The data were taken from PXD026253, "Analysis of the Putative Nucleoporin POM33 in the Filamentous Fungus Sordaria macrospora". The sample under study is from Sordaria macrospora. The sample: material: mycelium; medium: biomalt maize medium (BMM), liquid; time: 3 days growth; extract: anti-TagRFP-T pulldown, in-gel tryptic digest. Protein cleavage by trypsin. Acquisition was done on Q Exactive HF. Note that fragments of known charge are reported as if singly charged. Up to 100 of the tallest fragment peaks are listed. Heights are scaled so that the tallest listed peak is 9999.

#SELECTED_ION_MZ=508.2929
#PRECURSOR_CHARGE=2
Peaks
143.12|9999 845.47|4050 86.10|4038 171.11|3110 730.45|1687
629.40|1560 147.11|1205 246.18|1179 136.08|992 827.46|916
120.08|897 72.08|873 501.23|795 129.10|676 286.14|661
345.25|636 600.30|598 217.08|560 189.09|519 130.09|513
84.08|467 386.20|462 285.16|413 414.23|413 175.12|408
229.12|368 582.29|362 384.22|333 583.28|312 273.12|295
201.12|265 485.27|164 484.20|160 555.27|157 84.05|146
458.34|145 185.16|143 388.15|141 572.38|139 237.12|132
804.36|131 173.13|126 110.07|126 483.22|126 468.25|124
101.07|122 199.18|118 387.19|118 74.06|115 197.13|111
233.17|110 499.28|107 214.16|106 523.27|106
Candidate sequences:
  GLDTGNLVVK (99%)
Mass error: +0.3 ppm; Intensity explained: 85%; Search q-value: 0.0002; From protein: Large ribosomal subunit protein uL22 (SMACR_02562, A0A8S8ZDH9); Residues: 106-115; Organism: Sordaria macrospora
Peaks accounted for: immonium V = 72.08, immonium T = 74.06, immonium K-NH3 = 84.08, immonium L/I = 86.10, y1-H2O = 129.10, y1-NH3 = 130.09, a2 = 143.12, y1 = 147.11, b2 = 171.11, internal DT-CO = 189.09, internal LD-CO = 201.12, internal DT = 217.08, internal LD = 229.12, y2 = 246.18, internal TGN = 273.12, internal GNL = 285.16, b3 = 286.14, y3 = 345.25, internal GNLV = 384.22, internal TGNL = 386.20, b4 = 387.19, internal DTGN = 388.15, y8-H2O(2+) = 414.23, y4 = 458.34, precursor-H2O(2+) = 499.28, y5 = 572.38, y6 = 629.40, y7 = 730.45, y8-H2O = 827.46, y8 = 845.47